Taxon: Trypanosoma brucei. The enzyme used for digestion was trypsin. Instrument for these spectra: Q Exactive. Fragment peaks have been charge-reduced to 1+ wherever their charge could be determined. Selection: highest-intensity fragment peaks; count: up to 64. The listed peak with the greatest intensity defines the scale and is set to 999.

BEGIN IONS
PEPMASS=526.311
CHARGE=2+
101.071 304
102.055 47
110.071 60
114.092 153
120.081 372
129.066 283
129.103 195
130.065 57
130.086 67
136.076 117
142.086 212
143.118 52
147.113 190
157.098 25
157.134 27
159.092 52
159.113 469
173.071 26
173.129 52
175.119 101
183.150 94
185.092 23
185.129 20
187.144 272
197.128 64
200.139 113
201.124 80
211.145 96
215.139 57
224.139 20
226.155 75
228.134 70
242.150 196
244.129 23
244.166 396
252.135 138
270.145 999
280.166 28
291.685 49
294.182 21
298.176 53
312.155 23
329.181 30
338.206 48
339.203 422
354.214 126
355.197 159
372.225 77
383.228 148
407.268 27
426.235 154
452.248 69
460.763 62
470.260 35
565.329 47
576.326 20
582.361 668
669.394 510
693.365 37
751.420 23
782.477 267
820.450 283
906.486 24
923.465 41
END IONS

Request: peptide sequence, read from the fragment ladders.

The precursor m/z of 526.311 at charge 2+ translates to a neutral mass of 1050.607 Da.

y series | from C-terminus | start H2O + H+ (19.018):
y1 147.113: +128.095 = K
y2 244.166: +97.053 = P
y3 372.225: +128.059 = Q
y5 582.361: +210.136 = a gap that fits L/I + P (order open)
y6 669.394: +87.033 = S
y7 782.477: +113.083 = L/I
Intact peptide (MH+) less the final y ion: 269.14 = a gap (residues unknown)

Here is the b series, read from the N-terminus and starting from a proton (1.007):
b1 142.086: +141.079 = L/I with the terminal +27.99
b2 270.145: +128.059 = Q
b3 383.228: +113.083 = L/I
b4 470.260: +87.032 = S

Combined: (fo)-LQLS{210.136}QPK. These steps give only the mass of each gap. Any L could be I.

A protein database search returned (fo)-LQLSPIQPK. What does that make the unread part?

The gap of 210.136 is PI, calculated 210.137.
Whole peptide: calculated 1050.607 Da, measured 1050.607.

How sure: 0.90
Fragment ions:
101.071 → immonium Q
114.092 → a1
129.103 → y1-H2O
130.086 → y1-NH3
142.086 → b1
147.113 → y1
157.098 → int(SP-CO)
173.129 → int(LS-CO)
183.150 → int(PI-CO)
185.092 → int(SP)
201.124 → int(LS)
211.145 → int(PI)
226.155 → y2-H2O
242.150 → a2
244.166 → y2
252.135 → b2-H2O
270.145 → b2
280.166 → int(LSP-H2O)
291.685 → y5++
298.176 → int(LSP)
329.181 → int(QLS)
339.203 → int(PIQ)
354.214 → y3-H2O
355.197 → y3-NH3
372.225 → y3
383.228 → b3
426.235 → int(QLSP)
452.248 → b4-H2O
470.260 → b4
565.329 → y5-NH3
582.361 → y5
669.394 → y6
782.477 → y7